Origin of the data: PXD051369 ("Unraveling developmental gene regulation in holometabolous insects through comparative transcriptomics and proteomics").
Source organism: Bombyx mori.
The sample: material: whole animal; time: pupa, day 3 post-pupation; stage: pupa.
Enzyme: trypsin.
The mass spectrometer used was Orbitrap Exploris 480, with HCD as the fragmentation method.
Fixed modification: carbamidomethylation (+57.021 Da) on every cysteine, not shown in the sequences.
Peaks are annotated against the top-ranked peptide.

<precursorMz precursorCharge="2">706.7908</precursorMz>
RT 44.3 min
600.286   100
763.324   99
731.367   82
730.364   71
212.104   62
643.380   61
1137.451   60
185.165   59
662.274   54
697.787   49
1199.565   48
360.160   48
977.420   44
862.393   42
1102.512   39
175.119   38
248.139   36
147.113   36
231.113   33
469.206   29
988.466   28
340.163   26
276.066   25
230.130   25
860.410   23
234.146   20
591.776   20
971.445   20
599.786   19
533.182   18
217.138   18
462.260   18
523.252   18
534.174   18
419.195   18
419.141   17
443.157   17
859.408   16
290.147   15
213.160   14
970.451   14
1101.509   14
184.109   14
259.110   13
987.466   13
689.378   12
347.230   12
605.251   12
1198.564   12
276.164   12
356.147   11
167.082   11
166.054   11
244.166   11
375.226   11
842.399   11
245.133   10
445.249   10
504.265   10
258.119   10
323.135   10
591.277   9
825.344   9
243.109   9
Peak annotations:
m/z 175.119: y1
m/z 248.139: a2
m/z 259.110: b2-NH3
m/z 290.147: y2
m/z 419.141: b3-NH3
m/z 533.182: b4-H2O
m/z 605.251: y5
m/z 662.274: y6
m/z 697.787: prec-H2O++
m/z 763.324: y7
m/z 862.393: y8
m/z 977.420: y9
m/z 1137.451: y10
Candidates:
1) QFCDVTGADEDR | very high, 99%
Calculated monoisotopic mass: 1411.5674 Da
Mass error: -0.3 ppm
Intensity explained: 28%
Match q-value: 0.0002
Residues the ladder does not order: Q1-F2, A8-E10
Likely co-fragmented peptide: LVPNQEPEEVEK (2+), giving y1 147.113, b2 213.160, y3 375.226, y4 504.265, y6 730.364, y7 859.408, y8 987.466, y9 1101.509, y10 1198.564